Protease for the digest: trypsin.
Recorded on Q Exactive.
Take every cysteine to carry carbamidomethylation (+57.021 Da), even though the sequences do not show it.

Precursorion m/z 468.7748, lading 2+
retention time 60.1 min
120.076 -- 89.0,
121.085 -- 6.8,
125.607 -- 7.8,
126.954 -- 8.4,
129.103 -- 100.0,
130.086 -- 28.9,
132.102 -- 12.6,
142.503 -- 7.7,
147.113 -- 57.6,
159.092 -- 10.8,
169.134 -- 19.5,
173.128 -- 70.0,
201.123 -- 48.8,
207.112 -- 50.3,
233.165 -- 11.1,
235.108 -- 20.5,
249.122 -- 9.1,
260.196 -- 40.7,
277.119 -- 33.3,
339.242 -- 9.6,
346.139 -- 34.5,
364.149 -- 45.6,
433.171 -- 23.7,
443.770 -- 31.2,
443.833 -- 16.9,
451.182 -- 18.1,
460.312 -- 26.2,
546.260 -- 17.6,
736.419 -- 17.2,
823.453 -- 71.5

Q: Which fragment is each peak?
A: 147.11 y1+; 260.20 y2+; 460.31 y4+; 736.42 y6+; 823.45 y7+; 201.12 b2+; 129.10 y1-H2O+; 130.09 y1-NH3+; 546.26 b5-H2O+; 173.13 a2+; 207.11 int(SF-CO); 235.11 int(SF); 249.12 int(FE-CO); 277.12 int(FE); 346.14 int(SFE-H2O); 364.15 int(SFE); 451.18 int(SFES)

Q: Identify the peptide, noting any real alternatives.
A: ISFESLLK - 99%

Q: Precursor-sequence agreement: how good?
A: The theoretical m/z is 468.7737, which gives an error of +2.4 ppm.

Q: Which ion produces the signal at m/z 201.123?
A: That's b2+ at m/z 201.123, in other words the first 2 residues (IS), charge 1+.

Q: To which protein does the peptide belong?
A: HD domain-containing protein (FUT82_15730, A0A0B7H226, Treponema phagedenis), residues 360 to 367.

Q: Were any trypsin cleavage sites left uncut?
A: Missed cleavages: none.